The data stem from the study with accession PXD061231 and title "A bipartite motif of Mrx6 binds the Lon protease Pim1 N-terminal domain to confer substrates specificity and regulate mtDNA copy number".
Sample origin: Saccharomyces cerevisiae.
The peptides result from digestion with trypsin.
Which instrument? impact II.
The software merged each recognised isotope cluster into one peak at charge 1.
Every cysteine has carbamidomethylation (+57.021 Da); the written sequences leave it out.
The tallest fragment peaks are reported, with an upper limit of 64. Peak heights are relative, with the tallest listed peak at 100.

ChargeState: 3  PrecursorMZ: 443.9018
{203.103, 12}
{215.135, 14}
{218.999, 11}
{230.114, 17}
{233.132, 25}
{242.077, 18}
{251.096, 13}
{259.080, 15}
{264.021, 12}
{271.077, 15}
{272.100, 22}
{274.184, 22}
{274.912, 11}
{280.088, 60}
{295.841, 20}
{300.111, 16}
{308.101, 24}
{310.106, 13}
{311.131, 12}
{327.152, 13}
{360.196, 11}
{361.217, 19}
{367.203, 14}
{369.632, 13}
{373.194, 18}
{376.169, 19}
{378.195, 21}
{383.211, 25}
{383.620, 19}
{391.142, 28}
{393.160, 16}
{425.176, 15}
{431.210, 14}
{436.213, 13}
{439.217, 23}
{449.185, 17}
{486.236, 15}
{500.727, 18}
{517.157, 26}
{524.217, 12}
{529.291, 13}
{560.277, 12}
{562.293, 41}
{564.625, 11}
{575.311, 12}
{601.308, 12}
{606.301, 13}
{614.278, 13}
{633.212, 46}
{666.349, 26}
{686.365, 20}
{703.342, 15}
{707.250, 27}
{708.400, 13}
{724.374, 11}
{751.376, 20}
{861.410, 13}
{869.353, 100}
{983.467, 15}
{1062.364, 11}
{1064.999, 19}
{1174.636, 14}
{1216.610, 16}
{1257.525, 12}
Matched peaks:
- y4, 378.195
- y7 +FQA, 724.374
- y8 +H, 861.410
- y8^2, 431.210
- y11 +NLQ, 1216.610
- y6-NH3, 560.277
- y9-H2O^2, 486.236
Candidate peptides:
  LNLQHFQAGSSK (confidence 90%)
Modifications: none; Chemical formula: C58H92N18O18; Theoretical neutral mass: 1328.6837 Da; Precursor error: -0.1 ppm; Protein's organism: Saccharomyces cerevisiae; Neutral mass: 1328.684 Da; Residues the ladder does not order: N2-Q4, F6-A8, G9-K12